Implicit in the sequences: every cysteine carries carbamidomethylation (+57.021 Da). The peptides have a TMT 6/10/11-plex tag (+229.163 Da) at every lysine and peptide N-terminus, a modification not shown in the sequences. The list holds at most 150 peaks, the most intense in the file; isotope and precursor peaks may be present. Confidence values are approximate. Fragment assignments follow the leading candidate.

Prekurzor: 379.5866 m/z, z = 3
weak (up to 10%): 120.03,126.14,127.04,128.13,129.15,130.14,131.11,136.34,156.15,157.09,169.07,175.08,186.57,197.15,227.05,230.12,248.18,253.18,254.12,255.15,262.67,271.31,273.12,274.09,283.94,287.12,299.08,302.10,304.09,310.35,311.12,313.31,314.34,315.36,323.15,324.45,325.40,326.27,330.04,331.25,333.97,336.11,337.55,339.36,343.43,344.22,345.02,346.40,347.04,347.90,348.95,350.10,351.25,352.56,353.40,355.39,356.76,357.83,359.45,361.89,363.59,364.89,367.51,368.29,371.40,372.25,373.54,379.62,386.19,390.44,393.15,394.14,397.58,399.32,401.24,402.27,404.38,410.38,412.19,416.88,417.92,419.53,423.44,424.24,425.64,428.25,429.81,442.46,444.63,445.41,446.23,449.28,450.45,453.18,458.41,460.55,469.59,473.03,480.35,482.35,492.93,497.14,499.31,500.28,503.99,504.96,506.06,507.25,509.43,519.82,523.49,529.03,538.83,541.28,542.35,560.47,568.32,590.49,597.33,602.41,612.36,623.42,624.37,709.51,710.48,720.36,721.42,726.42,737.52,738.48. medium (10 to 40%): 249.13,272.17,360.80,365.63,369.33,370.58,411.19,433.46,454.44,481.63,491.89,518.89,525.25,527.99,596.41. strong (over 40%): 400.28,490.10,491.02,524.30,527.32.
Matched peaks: 175.08 = y1 | 272.17 = y2 | 428.25 = y3 | 541.28 = y4 | 737.52 = y6 | 369.33 = y6++ | 287.12 = b1 | 400.28 = b2 | 596.41 = b4 | 433.46 = b6++ | 481.63 = b7++ | 411.19 = y3-NH3 | 623.42 = y5-NH3 | 372.25 = a2 | 401.24 = b2 isotope | 412.19 = y3-NH3 isotope | 542.35 = y4 isotope | 597.33 = b4 isotope | 624.37 = y5-NH3 isotope | 738.48 = y6 isotope
Potential peptides:
  GIPVLRPR - high, 99%
Molecular formula: C49[13C]4H94N15[15N]O11 | Monoisotopic mass: 1135.7393 Da | Intensity explained: 30% | Bonds covered: 6 of 7 | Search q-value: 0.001 | Protein: rRNA methyltransferase 1, mitochondrial (Mrm1, Q99J25) | Protein positions: 94-101

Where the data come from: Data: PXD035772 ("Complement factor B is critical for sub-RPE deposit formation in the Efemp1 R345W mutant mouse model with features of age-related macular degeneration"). Sample organism: Mus musculus. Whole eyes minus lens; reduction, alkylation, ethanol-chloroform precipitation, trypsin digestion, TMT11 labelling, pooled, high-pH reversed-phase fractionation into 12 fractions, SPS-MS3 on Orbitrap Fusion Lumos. Peptides were produced with trypsin as the protease. Mass spectrometer Orbitrap Fusion Lumos, fragmentation CID. Fragment tolerance: 0.5 m/z.